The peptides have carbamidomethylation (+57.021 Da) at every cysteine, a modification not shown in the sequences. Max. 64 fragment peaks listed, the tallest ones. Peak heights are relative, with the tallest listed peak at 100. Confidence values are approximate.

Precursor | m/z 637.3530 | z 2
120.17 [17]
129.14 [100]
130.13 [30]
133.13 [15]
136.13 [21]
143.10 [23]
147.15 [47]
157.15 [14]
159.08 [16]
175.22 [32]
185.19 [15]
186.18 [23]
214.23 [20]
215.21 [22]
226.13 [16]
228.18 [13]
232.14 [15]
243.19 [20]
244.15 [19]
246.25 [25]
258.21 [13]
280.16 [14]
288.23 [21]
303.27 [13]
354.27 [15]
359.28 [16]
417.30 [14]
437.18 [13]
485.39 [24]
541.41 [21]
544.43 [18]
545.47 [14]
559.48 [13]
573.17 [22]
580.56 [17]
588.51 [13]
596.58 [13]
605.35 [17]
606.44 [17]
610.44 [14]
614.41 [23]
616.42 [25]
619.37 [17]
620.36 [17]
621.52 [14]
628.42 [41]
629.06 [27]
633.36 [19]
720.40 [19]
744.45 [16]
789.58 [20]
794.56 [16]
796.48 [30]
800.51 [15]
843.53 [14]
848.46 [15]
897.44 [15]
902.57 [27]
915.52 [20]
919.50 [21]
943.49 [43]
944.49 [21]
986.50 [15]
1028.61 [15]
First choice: EGGKLDDTVLVK
Confidence in the match: firm, 99%
PTMs: none | Elemental formula: C55H96N14O20 | Explained intensity: 35% | Cleavages seen: 8 of 11 | From protein: T-complex protein 1 subunit epsilon (A0A913X4F7) | Observed mass: 1272.691 Da | Residues the ladder does not order: E1-G2, T8-V9
Explained peaks:
y_1	147.15
y_2	246.25
y_3	359.28
y_5	559.48
y_7	789.58
y_8	902.57
y_10++	544.43
b_3	244.15
b_5	485.39
b_9	915.52
b_10	1028.61
y_1-H2O	129.14
y_5-H2O	541.41
b_3-H2O	226.13
b_4-H2O	354.27
b_9-H2O	897.44
a_2	159.08
precursor-H2O++	628.42

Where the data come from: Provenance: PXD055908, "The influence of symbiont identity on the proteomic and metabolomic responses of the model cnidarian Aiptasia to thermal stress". Biological source: Exaiptasia diaphana. The sample: material: host tissue fraction (symbionts removed). The digesting enzyme was trypsin. Spectra from Orbitrap Fusion Lumos, fragmentation method HCD. Expect fragment mass errors of up to 0.5 m/z.